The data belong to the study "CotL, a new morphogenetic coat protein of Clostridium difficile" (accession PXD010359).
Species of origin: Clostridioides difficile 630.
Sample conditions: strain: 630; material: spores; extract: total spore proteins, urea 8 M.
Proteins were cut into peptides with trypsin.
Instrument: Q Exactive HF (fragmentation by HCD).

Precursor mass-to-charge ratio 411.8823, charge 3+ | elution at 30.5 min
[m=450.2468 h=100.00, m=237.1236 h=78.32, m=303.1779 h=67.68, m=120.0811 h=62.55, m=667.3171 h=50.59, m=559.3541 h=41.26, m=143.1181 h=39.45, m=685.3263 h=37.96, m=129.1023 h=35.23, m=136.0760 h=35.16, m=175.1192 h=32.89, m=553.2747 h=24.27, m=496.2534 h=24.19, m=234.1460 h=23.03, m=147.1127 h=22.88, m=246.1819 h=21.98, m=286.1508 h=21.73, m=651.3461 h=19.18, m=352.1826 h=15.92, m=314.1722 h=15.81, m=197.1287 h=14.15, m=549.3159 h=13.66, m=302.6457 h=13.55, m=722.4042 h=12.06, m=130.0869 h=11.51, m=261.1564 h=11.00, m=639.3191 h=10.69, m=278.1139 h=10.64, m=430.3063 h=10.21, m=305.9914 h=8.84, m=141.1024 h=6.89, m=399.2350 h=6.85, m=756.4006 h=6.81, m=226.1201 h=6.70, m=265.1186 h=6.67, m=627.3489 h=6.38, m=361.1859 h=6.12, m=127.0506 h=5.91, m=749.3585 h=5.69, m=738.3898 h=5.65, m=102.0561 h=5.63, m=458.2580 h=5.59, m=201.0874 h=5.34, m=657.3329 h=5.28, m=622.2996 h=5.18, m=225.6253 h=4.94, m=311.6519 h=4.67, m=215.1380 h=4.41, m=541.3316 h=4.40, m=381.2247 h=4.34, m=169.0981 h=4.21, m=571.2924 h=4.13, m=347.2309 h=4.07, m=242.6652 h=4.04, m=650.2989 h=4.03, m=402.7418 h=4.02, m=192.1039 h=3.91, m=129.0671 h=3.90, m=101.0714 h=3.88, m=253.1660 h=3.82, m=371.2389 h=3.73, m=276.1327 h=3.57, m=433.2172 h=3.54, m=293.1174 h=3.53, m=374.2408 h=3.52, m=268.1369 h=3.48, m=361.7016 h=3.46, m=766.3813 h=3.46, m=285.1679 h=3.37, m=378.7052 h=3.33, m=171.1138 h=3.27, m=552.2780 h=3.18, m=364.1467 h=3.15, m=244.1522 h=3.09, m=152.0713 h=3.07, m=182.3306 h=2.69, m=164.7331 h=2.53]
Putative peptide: EIRDGNVFQR
ID confidence: 99%
Alternatives: none
Elemental formula: C52H84N18O17
Calculated mass: 1232.6262 Da
Precursor error: -0.9 ppm
Cleavages seen: 6 of 9
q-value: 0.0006
Taxon: Clostridioides difficile
Order not shown by the fragments: E1-I2, D4-N6
Annotated peaks:
y3+	450.2468
y2+	303.1779
immonium F	120.0811
b6-H2O+	667.3171
b6+	685.3263
y1+	175.1192
b5-H2O+	553.2747
y8++	496.2534
y6-NH3++	352.1826
y4+	549.3159
b3+	399.2350
int. NVF	361.1859
a1+	102.0561
a6+	657.3329
y3++	225.6253
a2+	215.1380
b3-H2O+	381.2247
immonium Q	101.0714
a3+	371.2389
int. FQ	276.1327
y3-NH3+	433.2172
b7-H2O+	766.3813
y2-H2O+	285.1679